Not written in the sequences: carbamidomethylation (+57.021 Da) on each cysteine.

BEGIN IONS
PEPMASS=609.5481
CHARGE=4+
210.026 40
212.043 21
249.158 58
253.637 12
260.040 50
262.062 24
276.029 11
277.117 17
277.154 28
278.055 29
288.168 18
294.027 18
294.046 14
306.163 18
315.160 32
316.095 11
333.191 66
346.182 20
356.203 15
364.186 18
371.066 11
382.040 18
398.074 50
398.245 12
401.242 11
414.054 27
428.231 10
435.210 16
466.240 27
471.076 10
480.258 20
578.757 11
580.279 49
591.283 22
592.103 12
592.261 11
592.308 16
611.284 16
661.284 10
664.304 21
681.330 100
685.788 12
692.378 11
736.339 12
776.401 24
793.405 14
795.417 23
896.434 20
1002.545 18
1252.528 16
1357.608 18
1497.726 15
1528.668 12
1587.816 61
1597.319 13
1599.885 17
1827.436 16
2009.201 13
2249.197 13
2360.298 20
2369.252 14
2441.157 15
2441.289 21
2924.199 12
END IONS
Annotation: [(466.240, "y3+ +YQR"), (580.279, "y4+ +N"), (681.330, "y5+ +T"), (277.154, "b2+ +YI"), (364.186, "b3+ +S"), (1357.608, "b11+"), (1528.668, "b13+ +NG"), (664.304, "y5-NH3+"), (776.401, "y6-H2O+"), (249.158, "a2+")]
Peptide call: YISLNDMDKYNNGILTNYQR
Chance of being right: 90%
Modifications: none; Molecular formula: C106H163N29O35S; Monoisotopic mass: 2434.1587 Da; Precursor error: +1.9 ppm; Share of listed intensity explained: 25%; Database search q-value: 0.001; Protein: Small ribosomal subunit protein uS3m (VAR1, P02381); Observed mass: 2434.163 Da

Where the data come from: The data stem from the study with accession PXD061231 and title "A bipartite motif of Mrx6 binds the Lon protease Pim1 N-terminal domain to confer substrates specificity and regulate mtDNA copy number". This sample is of Saccharomyces cerevisiae origin. Experimental condition: material: mitochondria. The protease here was trypsin. The instrument was impact II. The peak lists were processed by MaxQuant, which moves fragments of known charge to their 1+ m/z.